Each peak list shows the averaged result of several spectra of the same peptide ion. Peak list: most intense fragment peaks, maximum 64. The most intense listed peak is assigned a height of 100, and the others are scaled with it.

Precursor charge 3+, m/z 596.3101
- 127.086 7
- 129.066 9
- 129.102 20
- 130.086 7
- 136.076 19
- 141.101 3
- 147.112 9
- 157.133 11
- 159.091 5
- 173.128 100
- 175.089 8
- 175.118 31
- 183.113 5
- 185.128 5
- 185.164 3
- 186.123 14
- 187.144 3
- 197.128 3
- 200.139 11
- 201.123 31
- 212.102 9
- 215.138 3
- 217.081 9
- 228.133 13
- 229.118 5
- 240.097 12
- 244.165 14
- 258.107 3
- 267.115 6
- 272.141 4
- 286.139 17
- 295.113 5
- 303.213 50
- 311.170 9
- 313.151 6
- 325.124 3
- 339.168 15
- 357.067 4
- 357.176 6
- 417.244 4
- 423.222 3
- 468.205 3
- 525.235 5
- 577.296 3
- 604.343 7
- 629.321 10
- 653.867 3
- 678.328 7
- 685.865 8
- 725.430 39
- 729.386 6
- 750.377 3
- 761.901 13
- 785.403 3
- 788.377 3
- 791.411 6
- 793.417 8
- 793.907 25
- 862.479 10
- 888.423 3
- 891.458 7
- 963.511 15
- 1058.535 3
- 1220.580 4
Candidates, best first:
  SLSELFM(+15.99)THPPLDKR (99%)
Elemental formula: C79H127N21O24S | Calculated mass: 1785.9084 Da | Bonds covered: 8 of 14 | From protein: Protease HtpX (htpX, P23894) | Position in protein: 268-282
Assignments: 173.128 -> a2+; 303.213 -> y2+; 725.430 -> y6+; 201.123 -> b2+; 175.118 -> y1+; 793.907 -> y13++; 761.901 -> y13-CH4SO++; 629.321 -> y10++; 862.479 -> y7+; 217.081 -> internal-SE; 685.865 -> y11++; 267.115 -> internal-FM(+15.99)-CO; 229.118 -> internal-LD; 295.113 -> internal-FM(+15.99); 183.113 -> b2-H2O+; 653.867 -> y11-CH4SO++; 750.377 -> y12++; 423.222 -> internal-PPLD

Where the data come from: Sample from Escherichia coli. Method used for fragmentation: HCD.